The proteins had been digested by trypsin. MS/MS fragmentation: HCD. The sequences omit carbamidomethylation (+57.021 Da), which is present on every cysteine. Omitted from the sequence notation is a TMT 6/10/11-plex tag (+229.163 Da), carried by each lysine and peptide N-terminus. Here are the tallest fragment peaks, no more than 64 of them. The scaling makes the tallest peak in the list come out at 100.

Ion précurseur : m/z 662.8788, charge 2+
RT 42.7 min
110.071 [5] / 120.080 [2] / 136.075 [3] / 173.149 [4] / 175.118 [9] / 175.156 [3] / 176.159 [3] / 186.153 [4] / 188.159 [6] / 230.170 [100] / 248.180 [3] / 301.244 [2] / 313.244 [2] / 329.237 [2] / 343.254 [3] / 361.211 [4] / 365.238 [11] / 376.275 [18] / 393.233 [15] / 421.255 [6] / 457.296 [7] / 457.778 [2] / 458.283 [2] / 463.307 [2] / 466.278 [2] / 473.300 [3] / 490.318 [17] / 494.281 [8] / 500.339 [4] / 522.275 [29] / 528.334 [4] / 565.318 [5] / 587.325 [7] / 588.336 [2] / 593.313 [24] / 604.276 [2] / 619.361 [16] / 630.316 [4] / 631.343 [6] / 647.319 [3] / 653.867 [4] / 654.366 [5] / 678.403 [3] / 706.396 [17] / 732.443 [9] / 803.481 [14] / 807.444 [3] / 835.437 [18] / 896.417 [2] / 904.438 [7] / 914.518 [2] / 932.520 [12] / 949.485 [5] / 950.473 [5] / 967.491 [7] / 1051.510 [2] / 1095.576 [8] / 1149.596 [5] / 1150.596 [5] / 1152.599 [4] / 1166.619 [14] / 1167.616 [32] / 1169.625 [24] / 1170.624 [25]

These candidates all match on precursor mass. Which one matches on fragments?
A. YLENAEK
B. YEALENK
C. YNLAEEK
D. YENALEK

B
Matched ions (b and y): 4 for A, 12 for B, 4 for C and 6 for D.

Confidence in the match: very strong
Peak identities:
ion	m/z
imm(Y)	136.075
intact tag	230.170
a1	365.238
y1	376.275
b1	393.233
y2	490.318
a2	494.281
b2	522.275
a3	565.318
b3	593.313
y3	619.361
prec-18^2+	653.867
prec-17^2+	654.366
a4	678.403
b4	706.396
y4	732.443
y5	803.481
a5	807.444
b5	835.437
y6-18	914.518
y6	932.520
b6	949.485
Probable second peptide in the scan: MVQNSDFVR, 2+, precursor 662.85. Ions: y1 175.118, y3 421.255, b3 588.336, b6 904.438, b7 1051.510